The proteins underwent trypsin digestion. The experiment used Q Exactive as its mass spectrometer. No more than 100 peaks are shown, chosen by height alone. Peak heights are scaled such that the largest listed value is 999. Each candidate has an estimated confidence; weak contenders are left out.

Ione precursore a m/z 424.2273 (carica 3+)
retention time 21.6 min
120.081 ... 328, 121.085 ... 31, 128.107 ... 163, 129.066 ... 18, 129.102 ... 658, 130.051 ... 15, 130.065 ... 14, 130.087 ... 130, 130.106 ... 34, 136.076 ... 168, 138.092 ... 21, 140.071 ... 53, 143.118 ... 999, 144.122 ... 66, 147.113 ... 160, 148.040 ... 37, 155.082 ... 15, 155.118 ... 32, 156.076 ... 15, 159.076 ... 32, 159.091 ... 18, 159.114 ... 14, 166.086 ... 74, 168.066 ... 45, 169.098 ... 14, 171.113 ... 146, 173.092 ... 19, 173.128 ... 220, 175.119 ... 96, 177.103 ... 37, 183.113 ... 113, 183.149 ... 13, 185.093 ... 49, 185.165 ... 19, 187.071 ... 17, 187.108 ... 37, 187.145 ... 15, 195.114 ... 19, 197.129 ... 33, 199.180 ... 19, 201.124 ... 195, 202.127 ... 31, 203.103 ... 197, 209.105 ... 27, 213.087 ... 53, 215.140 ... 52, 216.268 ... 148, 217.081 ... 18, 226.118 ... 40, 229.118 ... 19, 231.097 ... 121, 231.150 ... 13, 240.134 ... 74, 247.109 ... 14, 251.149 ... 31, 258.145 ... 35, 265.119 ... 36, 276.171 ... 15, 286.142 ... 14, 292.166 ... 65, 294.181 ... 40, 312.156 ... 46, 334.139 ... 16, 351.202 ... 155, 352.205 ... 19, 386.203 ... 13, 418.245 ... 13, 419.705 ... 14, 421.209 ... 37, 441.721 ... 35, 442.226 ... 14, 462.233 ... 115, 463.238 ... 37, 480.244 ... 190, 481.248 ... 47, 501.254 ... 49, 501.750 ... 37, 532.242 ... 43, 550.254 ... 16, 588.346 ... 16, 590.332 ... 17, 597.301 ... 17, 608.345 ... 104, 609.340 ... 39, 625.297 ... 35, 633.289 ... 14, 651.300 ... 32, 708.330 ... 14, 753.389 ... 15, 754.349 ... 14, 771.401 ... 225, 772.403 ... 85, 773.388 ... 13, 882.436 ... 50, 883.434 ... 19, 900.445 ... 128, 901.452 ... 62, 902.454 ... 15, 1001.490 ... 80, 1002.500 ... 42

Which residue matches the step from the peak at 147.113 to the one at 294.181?
The spacing of 147.068 matches phenylalanine (F), whose residue mass is 147.068.

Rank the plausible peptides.
GIVTEYKEGFK
Chance of being right: 99%

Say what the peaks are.
ion	m/z
a2	143.118
y1-H2O	129.102
imm F	120.081
y6	771.401
internal VT-CO	173.128
internal TE-CO	203.103
internal VT	201.124
y4	480.244
imm Y	136.076
y1	147.113
y3	351.202
b2	171.113
y1-NH3	130.087
y7	900.445
internal TE	231.097
y4-H2O	462.233
internal VT-H2O	183.113
y5	608.345
y6 iso1	772.403
y8	1001.490
internal KE-H2O	240.134
a2 iso1	144.122
internal YK	292.166
y7 iso1	901.452
internal TE-H2O	213.087
y7-H2O	882.436
y8++	501.254
y4 iso1	481.248
y8 iso1	1002.500
y2	294.181
internal EYK	421.209
y4-H2O iso1	463.238
y7-H2O++	441.721
internal KE	258.145
internal EG-CO	159.076
internal VT iso1	202.127
imm F iso1	121.085
y7-H2O iso1	883.434
y3 iso1	352.205
internal EG	187.071
y5-H2O	590.332
internal EYKE	550.254
internal EGF	334.139
y6-H2O	753.389
y7 iso2	902.454
y2-H2O	276.171
y7-H2O++ iso1	442.226
y6++	386.203

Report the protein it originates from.
Rieske domain-containing protein (AA0117_g9239, A0A4Q4N9Z2, Alternaria alternata), residues 178 to 188; number of other genes with the same peptide: 1.

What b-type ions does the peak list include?
b2.